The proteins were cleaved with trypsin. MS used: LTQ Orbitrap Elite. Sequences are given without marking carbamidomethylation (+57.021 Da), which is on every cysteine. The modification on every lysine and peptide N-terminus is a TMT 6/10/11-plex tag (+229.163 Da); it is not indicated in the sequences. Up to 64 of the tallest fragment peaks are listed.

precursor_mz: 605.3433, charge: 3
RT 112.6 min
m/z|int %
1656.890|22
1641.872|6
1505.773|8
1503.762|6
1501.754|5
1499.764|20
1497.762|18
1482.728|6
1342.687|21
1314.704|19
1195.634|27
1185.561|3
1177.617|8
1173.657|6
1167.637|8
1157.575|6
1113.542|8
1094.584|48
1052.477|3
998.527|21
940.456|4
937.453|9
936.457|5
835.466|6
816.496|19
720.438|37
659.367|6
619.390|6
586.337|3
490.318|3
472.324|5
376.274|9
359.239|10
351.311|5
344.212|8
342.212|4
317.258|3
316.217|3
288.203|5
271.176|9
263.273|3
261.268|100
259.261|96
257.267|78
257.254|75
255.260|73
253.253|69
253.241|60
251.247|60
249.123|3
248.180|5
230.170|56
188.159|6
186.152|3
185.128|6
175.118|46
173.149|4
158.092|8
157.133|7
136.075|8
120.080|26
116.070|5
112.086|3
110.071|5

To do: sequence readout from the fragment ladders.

The precursor sits at m/z 605.3433 with charge 3+, so the neutral mass is 1813.008 Da.

y series from the C-terminal end, starting value H2O + H+ (19.018):
y1 175.118: +156.100 = R
y2 288.203: +113.085 = L/I
y3 359.239: +71.036 = A
y4 472.324: +113.085 = L/I
y5 619.390: +147.066 = F
y6 720.438: +101.048 = T
y7 835.466: +115.028 = D
y8 998.527: +163.061 = Y
Step from the final y ion to the whole peptide (MH+): 815.49 = a gap (residues unknown)

Here is the b series, read from the N-terminus and starting from a proton (1.007):
b1 344.212: +343.205 = N with the terminal +229.16
b3 816.496: +472.284 = a gap that fits D + K(+229.16) (order open)
b5 1094.584: +278.088 = a gap that fits D + Y, or M + M(+15.99) (order open)
b6 1195.634: +101.050 = T

Sequence with mass gaps: N[472.284]YDTFLALR. Read L as L or I.

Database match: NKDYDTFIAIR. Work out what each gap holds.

K[TMT6plex]D accounts for the 472.284 gap (calc. 472.285).
Its calculated mass is 1813.014 Da, and the precursor gives 1813.008.

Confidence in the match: confident
Annotated peaks:
ion	m/z
cleaved tag	230.170
b5	1094.584
y1	175.118
y6	720.438
b6	1195.634
F immonium	120.080
y8	998.527
b3	816.496
y3	359.239
y2-NH3	271.176
a6	1167.637
y1-NH3	158.092
b1	344.212
Y immonium	136.075
b6-H2O	1177.617
y7	835.466
y5	619.390
y2	288.203
y4	472.324
y3-NH3	342.212
a1	316.217
R-NH3 immonium	112.086